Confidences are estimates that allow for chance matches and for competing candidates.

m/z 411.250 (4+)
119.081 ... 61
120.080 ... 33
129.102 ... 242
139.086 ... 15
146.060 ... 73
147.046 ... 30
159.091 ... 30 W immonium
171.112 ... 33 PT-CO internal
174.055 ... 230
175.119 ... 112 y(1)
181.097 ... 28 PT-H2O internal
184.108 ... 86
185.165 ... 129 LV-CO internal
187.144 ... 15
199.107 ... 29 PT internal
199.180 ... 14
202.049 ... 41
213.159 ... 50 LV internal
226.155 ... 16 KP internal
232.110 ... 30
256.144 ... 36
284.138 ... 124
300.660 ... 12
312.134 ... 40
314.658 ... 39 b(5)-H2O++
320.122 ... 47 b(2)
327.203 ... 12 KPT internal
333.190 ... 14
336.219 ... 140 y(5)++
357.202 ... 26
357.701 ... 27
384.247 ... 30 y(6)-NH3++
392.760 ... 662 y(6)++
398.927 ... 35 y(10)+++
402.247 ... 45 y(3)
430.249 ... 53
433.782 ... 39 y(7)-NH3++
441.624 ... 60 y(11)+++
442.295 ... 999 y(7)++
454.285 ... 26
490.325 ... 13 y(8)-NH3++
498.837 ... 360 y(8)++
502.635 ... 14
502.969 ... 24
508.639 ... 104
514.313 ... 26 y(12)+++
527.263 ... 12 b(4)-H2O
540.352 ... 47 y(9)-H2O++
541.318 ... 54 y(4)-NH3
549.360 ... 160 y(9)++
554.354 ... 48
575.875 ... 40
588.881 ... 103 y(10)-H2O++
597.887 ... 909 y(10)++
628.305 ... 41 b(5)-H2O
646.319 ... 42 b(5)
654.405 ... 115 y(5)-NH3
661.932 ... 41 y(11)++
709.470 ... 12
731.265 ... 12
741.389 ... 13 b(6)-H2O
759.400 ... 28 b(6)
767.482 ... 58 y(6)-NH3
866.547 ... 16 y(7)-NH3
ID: TW[Dioxidation]KPTLVILRINR (fairly confident)
PTMs: dioxidation on W2; Molecular formula: C75H128N22O19; Share of listed intensity explained: 75%; Bonds covered: 10 of 12; Observed mass: 1640.971 Da

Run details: Sample organism: Mus musculus. Recorded for this sample: material: macrophages; treatment: vehicle (PBS); extract: K-ε-GG ubiquitin remnant peptide enrichment. Proteolytic enzyme: trypsin. Precursors were fragmented using HCD; instrument: Q Exactive.